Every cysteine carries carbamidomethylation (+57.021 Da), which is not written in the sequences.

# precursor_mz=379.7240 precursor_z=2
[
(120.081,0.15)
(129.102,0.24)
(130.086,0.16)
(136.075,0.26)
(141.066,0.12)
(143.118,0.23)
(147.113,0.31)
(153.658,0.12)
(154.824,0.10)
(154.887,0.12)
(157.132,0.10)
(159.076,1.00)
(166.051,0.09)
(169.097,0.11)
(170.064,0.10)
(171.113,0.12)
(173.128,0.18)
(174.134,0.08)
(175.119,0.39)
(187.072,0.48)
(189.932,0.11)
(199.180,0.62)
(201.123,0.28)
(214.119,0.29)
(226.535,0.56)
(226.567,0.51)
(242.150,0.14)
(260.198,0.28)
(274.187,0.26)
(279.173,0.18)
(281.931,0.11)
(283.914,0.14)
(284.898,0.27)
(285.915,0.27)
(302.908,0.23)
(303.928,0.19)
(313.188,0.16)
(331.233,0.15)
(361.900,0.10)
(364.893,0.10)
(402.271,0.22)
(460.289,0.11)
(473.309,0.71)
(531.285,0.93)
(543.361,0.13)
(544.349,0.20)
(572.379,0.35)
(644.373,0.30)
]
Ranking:
1. DAVAAALK (99%)
Formula: C33H59N9O11
Theoretical neutral mass: 757.4334 Da
Mass error: +0.1 ppm
Cleavages seen: 6 of 7
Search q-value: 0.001
From protein: Formate dehydrogenase (FOMPIDRAFT_1039841, S8G416)
Order not fixed by the main ion series: D1-A2
Assignments:
[
(120.081,0.15) "none"
(129.102,0.24) "y1-H2O"
(130.086,0.16) "y1-NH3"
(136.075,0.26) "none"
(141.066,0.12) "none"
(143.118,0.23) "none"
(147.113,0.31) "y1"
(153.658,0.12) "none"
(154.824,0.10) "none"
(154.887,0.12) "none"
(157.132,0.10) "none"
(159.076,1.00) "a2"
(166.051,0.09) "none"
(169.097,0.11) "none"
(170.064,0.10) "none"
(171.113,0.12) "none"
(173.128,0.18) "none"
(174.134,0.08) "none"
(175.119,0.39) "none"
(187.072,0.48) "b2"
(189.932,0.11) "none"
(199.180,0.62) "none"
(201.123,0.28) "none"
(214.119,0.29) "internal AAA"
(226.535,0.56) "none"
(226.567,0.51) "none"
(242.150,0.14) "internal AVA"
(260.198,0.28) "y2"
(274.187,0.26) "none"
(279.173,0.18) "none"
(281.931,0.11) "none"
(283.914,0.14) "none"
(284.898,0.27) "none"
(285.915,0.27) "none"
(302.908,0.23) "none"
(303.928,0.19) "none"
(313.188,0.16) "internal AVAA"
(331.233,0.15) "y3"
(361.900,0.10) "none"
(364.893,0.10) "none"
(402.271,0.22) "y4"
(460.289,0.11) "none"
(473.309,0.71) "y5"
(531.285,0.93) "none"
(543.361,0.13) "none"
(544.349,0.20) "none"
(572.379,0.35) "y6"
(644.373,0.30) "none"
]

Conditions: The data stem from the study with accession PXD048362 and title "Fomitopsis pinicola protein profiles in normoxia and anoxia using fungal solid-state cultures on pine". Species sampled: Fomitopsis pinicola. The peptides result from digestion with trypsin. Which instrument? Orbitrap Exploris 480.